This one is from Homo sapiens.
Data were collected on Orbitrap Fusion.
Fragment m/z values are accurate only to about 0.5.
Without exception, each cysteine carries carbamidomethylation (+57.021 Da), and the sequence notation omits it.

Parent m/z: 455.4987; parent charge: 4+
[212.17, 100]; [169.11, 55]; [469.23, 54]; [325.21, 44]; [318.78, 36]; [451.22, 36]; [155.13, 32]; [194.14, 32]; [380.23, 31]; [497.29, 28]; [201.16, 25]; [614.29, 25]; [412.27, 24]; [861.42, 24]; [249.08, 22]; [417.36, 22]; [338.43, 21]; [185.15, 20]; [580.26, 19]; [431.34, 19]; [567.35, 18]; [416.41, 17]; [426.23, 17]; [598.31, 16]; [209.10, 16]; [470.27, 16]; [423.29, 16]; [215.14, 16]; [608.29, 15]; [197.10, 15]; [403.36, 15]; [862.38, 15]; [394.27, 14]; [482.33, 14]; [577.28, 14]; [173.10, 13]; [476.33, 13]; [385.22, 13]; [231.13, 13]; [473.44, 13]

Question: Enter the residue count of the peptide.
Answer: 16 residues in total.

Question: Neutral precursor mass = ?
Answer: 1817.966 Da, i.e. (m/z − 1.00728) × 4.

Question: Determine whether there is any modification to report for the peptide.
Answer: Yes, the peptide carries a heavy SILAC label on K6 and a heavy SILAC label on K16.

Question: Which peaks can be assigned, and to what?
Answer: 155.13: y1+; 194.14: y2-H2O+; 212.17: y2+; 215.14: a2+; 325.21: y3+; 380.23: b3+; 394.27: y4-H2O+; 412.27: y4+; 469.23: y5+; 470.27: y5+ isotope; 598.31: y6+; 614.29: b5+

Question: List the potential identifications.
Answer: LEHAYK(+8.01)PVQFEGSLGK(+8.01)
Match confidence: 99%
Runners-up: nothing close